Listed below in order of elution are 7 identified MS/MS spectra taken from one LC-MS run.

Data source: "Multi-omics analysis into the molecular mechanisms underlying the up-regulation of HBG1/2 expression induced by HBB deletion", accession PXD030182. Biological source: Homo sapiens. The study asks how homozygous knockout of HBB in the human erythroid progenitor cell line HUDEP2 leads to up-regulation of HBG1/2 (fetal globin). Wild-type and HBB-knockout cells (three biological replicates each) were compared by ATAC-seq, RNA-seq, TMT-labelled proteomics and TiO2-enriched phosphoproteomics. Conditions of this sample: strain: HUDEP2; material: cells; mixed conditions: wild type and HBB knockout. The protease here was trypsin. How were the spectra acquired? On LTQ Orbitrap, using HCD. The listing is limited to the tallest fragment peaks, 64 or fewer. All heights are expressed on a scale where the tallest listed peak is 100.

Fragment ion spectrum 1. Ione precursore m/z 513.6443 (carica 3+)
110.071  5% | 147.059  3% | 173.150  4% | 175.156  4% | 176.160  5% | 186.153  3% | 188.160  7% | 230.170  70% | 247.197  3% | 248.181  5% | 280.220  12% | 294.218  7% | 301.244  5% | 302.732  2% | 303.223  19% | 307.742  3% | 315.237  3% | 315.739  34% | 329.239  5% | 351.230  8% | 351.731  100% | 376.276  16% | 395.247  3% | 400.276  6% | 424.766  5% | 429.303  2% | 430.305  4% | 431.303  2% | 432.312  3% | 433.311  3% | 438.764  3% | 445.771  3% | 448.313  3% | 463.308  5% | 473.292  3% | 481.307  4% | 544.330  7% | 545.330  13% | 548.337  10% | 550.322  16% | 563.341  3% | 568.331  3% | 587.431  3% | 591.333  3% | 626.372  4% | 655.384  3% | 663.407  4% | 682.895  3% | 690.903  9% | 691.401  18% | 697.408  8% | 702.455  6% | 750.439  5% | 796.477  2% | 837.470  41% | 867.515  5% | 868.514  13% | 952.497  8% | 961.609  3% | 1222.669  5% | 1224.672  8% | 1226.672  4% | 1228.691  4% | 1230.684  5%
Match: [+229.1629]-K[+229.1629]DSSLC[+71.0371]K[+229.1629] [probable]
Peak identities: {"230.170": "intact tag", "294.218": "b1++", "351.731": "b2++", "376.276": "y1+", "395.247": "b3++", "438.764": "b4++", "550.322": "y2+", "587.431": "b1+", "663.407": "y3+", "702.455": "b2+", "750.439": "y4+", "837.470": "y5+", "952.497": "y6+"}

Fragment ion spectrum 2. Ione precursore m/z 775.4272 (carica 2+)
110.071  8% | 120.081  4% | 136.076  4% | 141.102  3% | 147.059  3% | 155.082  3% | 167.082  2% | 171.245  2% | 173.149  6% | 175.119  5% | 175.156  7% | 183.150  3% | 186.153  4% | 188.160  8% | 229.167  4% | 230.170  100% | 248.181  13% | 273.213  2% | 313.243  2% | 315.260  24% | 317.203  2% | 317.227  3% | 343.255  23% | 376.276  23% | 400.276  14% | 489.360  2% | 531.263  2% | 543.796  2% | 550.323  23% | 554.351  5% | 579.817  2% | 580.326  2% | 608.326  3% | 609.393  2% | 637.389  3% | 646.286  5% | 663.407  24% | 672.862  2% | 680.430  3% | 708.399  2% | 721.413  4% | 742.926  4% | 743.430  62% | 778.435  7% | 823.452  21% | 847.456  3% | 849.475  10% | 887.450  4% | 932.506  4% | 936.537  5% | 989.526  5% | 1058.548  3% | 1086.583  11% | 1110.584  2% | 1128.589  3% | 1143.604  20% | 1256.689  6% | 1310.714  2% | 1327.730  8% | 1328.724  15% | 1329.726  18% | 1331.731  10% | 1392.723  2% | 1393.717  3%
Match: [+229.1629]-LGPGM[+15.9949]ADIC[+71.0371]K[+229.1629] [probable]
Peak identities: {"230.170": "intact tag", "315.260": "a1+", "343.255": "b1+", "376.276": "y1+", "400.276": "b2+", "550.323": "y2+", "554.351": "b4+", "637.389": "b5-CH4SO+", "663.407": "y3+", "743.430": "prec-CH4SO++", "778.435": "y4+", "823.452": "b7-CH4SO+", "849.475": "y5+", "887.450": "b7+", "932.506": "y6-CH4SO+", "936.537": "b8-CH4SO+", "989.526": "y7-CH4SO+", "1086.583": "y8-CH4SO+", "1110.584": "b9-CH4SO+", "1143.604": "y9-CH4SO+"}

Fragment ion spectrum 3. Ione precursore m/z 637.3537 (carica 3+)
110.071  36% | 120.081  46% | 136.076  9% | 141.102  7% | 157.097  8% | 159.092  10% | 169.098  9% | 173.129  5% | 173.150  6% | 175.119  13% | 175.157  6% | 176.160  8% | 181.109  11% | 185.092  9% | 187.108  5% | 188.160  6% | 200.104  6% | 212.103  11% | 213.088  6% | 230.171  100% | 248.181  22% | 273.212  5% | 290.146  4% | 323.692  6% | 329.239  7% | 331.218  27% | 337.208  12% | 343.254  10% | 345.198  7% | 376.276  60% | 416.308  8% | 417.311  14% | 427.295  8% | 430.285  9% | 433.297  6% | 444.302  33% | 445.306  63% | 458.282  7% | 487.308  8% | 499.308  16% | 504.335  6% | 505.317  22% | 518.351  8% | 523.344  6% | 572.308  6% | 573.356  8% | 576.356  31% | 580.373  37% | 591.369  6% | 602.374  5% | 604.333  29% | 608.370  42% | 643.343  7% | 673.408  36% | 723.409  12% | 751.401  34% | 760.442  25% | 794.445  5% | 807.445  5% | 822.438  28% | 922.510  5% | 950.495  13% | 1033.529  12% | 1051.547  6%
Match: [+229.1629]-LSC[+71.0371]FAQTVSPAEK[+229.1629] [probable]
Peak identities: {"120.081": "imm(F)", "230.171": "intact tag", "337.208": "y4++", "343.254": "b1+", "376.276": "y1+", "430.285": "b2+", "487.308": "y2-H2O+", "505.317": "y2+", "576.356": "y3+", "604.333": "b3+", "673.408": "y4+", "723.409": "a4+", "751.401": "b4+", "760.442": "y5+", "794.445": "a5+", "822.438": "b5+", "950.495": "b6+", "1033.529": "b7-H2O+", "1051.547": "b7+"}

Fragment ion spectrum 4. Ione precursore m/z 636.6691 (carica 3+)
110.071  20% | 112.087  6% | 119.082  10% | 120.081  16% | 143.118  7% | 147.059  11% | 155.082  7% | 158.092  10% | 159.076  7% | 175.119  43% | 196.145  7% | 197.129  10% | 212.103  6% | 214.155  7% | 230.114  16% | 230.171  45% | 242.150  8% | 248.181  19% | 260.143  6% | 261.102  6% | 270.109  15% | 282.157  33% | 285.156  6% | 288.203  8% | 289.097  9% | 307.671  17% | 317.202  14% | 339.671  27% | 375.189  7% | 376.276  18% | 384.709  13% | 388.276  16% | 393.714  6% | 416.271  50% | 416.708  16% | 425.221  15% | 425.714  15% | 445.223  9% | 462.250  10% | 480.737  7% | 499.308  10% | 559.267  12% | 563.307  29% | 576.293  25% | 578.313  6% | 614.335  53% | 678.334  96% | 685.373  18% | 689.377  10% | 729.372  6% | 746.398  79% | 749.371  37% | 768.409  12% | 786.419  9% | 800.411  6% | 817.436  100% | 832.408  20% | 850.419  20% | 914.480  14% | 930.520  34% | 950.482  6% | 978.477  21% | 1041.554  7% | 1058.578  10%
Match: [+229.1629]-SVM[+15.9949]DATQIAGLNC[+71.0371]LR [probable]
Peak identities: {"112.087": "imm(R-NH3)", "158.092": "y1-NH3+", "175.119": "y1+", "212.103": "int TQ-H2O", "214.155": "int QI-CO", "230.114": "int TQ", "230.171": "intact tag", "242.150": "int QI", "261.102": "int NC[+71.0371]-CO", "285.156": "int GLN", "288.203": "y2+", "289.097": "int NC[+71.0371]", "317.202": "b1+", "388.276": "a2+", "416.271": "b2+", "445.223": "y3-NH3+", "462.250": "y3+", "499.308": "b3-CH4SO+", "559.267": "y4-NH3+", "563.307": "b3+", "576.293": "y4+", "614.335": "b4-CH4SO+", "678.334": "b4+", "685.373": "b5-CH4SO+", "689.377": "y5+", "729.372": "y6-NH3+", "746.398": "y6+", "749.371": "b5+", "786.419": "b6-CH4SO+", "800.411": "y7-NH3+", "817.436": "y7+", "832.408": "b6-H2O+", "850.419": "b6+", "914.480": "b7-CH4SO+", "930.520": "y8+", "950.482": "a7+", "978.477": "b7+", "1041.554": "y9-NH3+", "1058.578": "y9+"}

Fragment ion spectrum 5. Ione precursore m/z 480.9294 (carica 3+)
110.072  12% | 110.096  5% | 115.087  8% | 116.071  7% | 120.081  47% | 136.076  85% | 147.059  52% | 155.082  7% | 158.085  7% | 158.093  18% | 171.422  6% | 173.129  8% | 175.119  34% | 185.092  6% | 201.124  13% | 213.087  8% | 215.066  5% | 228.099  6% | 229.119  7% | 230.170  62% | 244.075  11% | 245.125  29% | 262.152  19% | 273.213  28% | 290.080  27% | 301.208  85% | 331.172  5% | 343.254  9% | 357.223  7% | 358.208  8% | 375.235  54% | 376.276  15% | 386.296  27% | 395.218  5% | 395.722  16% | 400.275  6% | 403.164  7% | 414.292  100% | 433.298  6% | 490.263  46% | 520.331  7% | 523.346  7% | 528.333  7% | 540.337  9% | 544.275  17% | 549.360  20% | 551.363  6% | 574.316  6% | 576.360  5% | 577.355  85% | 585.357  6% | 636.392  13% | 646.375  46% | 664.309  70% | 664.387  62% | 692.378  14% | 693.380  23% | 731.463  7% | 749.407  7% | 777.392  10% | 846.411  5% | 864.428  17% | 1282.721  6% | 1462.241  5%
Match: [+229.1629]-AIYSLC[+71.0371]DLSR [probable]
Peak identities: {"136.076": "imm(Y)", "158.093": "y1-NH3+", "173.129": "int SL-CO", "175.119": "y1+", "201.124": "int SL", "229.119": "int DL", "230.170": "intact tag", "245.125": "y2-NH3+", "262.152": "y2+", "273.213": "a1+", "290.080": "int C[+71.0371]D", "301.208": "b1+", "357.223": "y3-H2O+", "358.208": "y3-NH3+", "375.235": "y3+", "386.296": "a2+", "403.164": "int LC[+71.0371]D", "414.292": "b2+", "490.263": "y4+", "549.360": "a3+", "577.355": "b3+", "636.392": "a4+", "646.375": "b4-H2O+", "664.309": "y5+", "664.387": "b4+", "777.392": "y6+", "846.411": "y7-H2O+", "864.428": "y7+"}

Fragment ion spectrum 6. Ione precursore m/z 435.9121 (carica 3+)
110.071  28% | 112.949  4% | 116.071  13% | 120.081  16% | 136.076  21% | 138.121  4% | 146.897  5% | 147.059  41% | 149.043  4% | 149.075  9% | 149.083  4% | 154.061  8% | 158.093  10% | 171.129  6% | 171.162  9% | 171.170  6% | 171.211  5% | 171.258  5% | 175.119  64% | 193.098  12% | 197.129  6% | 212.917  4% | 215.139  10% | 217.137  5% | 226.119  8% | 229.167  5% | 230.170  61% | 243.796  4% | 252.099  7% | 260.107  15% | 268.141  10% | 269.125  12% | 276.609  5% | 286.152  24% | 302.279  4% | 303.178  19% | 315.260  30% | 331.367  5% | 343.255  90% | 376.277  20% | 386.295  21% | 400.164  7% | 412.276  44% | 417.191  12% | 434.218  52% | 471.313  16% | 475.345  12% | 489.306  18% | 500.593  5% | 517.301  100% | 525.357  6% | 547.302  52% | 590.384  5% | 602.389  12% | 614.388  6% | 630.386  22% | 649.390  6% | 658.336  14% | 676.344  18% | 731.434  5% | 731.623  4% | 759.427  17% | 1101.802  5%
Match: [+229.1629]-IC[+71.0371]LEIMQR [probable]
Peak identities: {"158.093": "y1-NH3+", "175.119": "y1+", "226.119": "y5+++", "230.170": "intact tag", "260.107": "int MQ", "286.152": "y2-NH3+", "303.178": "y2+", "315.260": "a1+", "343.255": "b1+", "417.191": "y3-NH3+", "434.218": "y3+", "489.306": "a2+", "517.301": "b2+", "547.302": "y4+", "602.389": "a3+", "630.386": "b3+", "658.336": "y5-H2O+", "676.344": "y5+", "731.434": "a4+", "759.427": "b4+"}

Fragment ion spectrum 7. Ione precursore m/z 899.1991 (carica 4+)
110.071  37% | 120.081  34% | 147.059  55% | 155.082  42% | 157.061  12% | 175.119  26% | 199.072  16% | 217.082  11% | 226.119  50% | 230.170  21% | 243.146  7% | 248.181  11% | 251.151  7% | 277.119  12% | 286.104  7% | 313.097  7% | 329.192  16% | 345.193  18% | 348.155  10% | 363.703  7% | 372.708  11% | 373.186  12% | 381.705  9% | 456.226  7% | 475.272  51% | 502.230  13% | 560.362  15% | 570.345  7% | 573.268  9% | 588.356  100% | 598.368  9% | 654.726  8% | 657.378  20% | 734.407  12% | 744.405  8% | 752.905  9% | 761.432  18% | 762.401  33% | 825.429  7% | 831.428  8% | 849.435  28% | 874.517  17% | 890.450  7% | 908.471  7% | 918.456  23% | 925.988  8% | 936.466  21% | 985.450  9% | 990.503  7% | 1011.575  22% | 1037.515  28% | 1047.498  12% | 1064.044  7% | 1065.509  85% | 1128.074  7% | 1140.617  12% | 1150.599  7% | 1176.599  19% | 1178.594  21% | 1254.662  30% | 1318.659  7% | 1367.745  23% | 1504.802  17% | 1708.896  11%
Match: [+229.1629]-SGTIC[+71.0371]SSELPGAFEAAGFHLNEHLYNM[+15.9949]IIR [probable]
Peak identities: {"110.071": "imm(H)", "120.081": "imm(F)", "155.082": "int PG", "175.119": "y1+", "199.072": "int SE-H2O", "217.082": "int SE", "226.119": "int PGA", "230.170": "intact tag", "251.151": "int HL", "277.119": "int FE", "348.155": "int AFE", "373.186": "int PGAF", "475.272": "b3+", "502.230": "int PGAFE", "560.362": "a4+", "570.345": "b4-H2O+", "573.268": "int PGAFEA", "588.356": "b4+", "598.368": "y5-CH4SO+", "734.407": "a5+", "761.432": "y6-CH4SO+", "762.401": "b5+", "825.429": "y6+", "831.428": "b6-H2O+", "849.435": "b6+", "874.517": "y7-CH4SO+", "908.471": "a7+", "918.456": "b7-H2O+", "936.466": "b7+", "1011.575": "y8-CH4SO+", "1037.515": "a8+", "1047.498": "b8-H2O+", "1065.509": "b8+", "1140.617": "y9-CH4SO+", "1150.599": "a9+", "1178.594": "b9+", "1254.662": "y10-CH4SO+", "1318.659": "y10+", "1367.745": "y11-CH4SO+", "1504.802": "y12-CH4SO+", "1708.896": "y14-CH4SO+"}